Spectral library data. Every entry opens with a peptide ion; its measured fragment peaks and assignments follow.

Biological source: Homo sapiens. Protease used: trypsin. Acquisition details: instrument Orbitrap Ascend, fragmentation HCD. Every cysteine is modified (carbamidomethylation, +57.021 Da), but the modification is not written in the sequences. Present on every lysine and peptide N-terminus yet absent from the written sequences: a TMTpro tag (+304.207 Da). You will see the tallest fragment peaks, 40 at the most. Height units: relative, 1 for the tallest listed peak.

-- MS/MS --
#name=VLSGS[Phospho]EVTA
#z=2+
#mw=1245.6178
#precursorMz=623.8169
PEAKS
173.092  0.087 "y2-H2O"
173.128  0.033 "int(LS-CO)"
183.113  0.026 "int(LS-H2O)"
191.102  0.555 "y2"
199.071  0.084
201.123  0.106 "int(LS)"
214.082  0.043
228.097  0.064
256.092  0.032
272.160  0.029 "y3-H2O"
305.213  0.032 "whole tag"
315.129  0.047
343.124  0.034
365.724  0.039
376.287  0.044 "a1"
404.282  0.281 "b1"
407.244  0.045
416.248  0.247
421.240  0.028
430.245  0.421
451.320  0.047
456.777  0.075
465.783  0.086
479.780  0.044
487.319  0.028
517.367  0.336 "b2"
521.298  0.053
530.304  0.238
565.822  0.054
604.399  0.193 "b3"
661.420  0.121 "b4"
678.445  0.038
730.441  0.252 "b5-H3PO4"
831.489  0.097
859.483  1.000 "b6-H3PO4"
930.557  0.159
957.460  0.122 "b6"
958.552  0.324 "b7-H3PO4"
1028.533  0.055 "a7"
1056.529  0.082 "b7"
Posterior probability: 99%

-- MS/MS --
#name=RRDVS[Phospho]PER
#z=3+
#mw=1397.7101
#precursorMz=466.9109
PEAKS
158.092  0.022 "y1-NH3"
175.119  0.187 "y1"
278.704  0.029
280.204  0.032
288.200  0.039
301.215  0.023
309.212  0.081 "b2^2"
317.725  0.043
366.726  0.033 "b3^2"
401.214  0.079 "y3"
414.241  0.031
420.244  0.147
420.719  0.023 "y7-H3PO4^2"
424.920  0.052
428.247  0.037
428.576  0.558
433.917  0.027
434.251  1.000 "parent-H3PO4^3"
434.913  0.020
440.255  0.139
442.257  0.037
450.770  0.075 "b5-H3PO4^2"
461.235  0.031 "parent-NH3^3"
555.306  0.036
561.793  0.049
563.823  0.049 "b7-H3PO4^2"
564.313  0.025
564.797  0.028
565.300  0.030
569.304  0.056 "y5-H3PO4"
570.306  0.065
572.823  0.057
573.310  0.027
573.813  0.039
581.337  0.057
587.314  0.045
667.306  0.019
684.331  0.055 "y6-H3PO4"
685.312  0.033
702.340  0.032
Posterior probability: 99%

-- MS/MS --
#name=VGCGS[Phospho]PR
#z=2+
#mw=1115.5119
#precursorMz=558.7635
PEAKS
175.118  0.086 "y1"
230.170  0.010
254.161  0.012 "y2-H2O"
255.145  0.014 "y2-NH3"
272.171  0.304 "y2"
272.184  0.014
329.701  0.026
376.194  0.014
404.282  0.041 "b1"
461.302  0.012 "b2"
488.812  0.040
500.769  0.024
501.262  0.022
501.311  0.013
504.945  0.029
508.822  0.015
509.774  1.000 "parent-H3PO4^2"
509.821  0.112
518.780  0.130
518.812  0.010
537.602  0.013
615.266  0.018 "y6-H3PO4"
621.334  0.016 "b3"
678.355  0.021 "b4"
742.347  0.025
747.377  0.213 "b5-H3PO4"
765.385  0.029
789.376  0.014
844.432  0.014 "b6-H3PO4"
856.406  0.019
857.403  0.057
857.503  0.015
858.404  0.080
860.411  0.043
862.418  0.045
863.421  0.082
Posterior probability: 99%